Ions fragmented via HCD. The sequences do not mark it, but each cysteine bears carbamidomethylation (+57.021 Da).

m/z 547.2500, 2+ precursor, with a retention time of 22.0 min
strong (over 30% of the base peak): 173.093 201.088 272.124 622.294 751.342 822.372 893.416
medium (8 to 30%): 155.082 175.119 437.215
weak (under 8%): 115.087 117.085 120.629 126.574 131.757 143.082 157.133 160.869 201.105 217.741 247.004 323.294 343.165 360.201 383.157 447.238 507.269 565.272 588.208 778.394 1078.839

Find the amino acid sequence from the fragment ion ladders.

The precursor appears at m/z 547.2500 with charge 2+; its neutral mass is 1092.485 Da.

y ladder from the C-terminus, baseline water + proton = 19.018:
y1 175.119: +156.101 = R
y3 437.215: +262.096 = a gap, perhaps D + F, or M + M
y4 565.272: +128.057 = Q
y5 622.294: +57.022 = G
y6 751.342: +129.048 = E
y7 822.372: +71.030 = A
y8 893.416: +71.044 = A
Mass difference, last y ion to MH+: 200.08 = a gap, perhaps A + E

b fragments, read from the N-terminus, starting with one proton (1.007):
b2 201.088: +200.081 = a gap, perhaps A + E
b3 272.124: +71.036 = A
b4 343.165: +71.041 = A

Reading, N- to C-terminus: <200.081>AAEGQ<262.096>R (unresolved stretches are given as masses).

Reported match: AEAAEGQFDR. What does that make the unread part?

200.081 = AE (calculated 200.080)
262.096 = FD (calculated 262.095)
The whole peptide comes to 1092.484 Da, against 1092.485 measured.

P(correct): 99%
Ion assignments:
internal AA-CO	115.09
internal AA	143.08
a2	173.09
y1	175.12
b2	201.09
b3	272.12
b4	343.17
y3	437.22
y4	565.27
y5	622.29
y6	751.34
y7	822.37
y8	893.42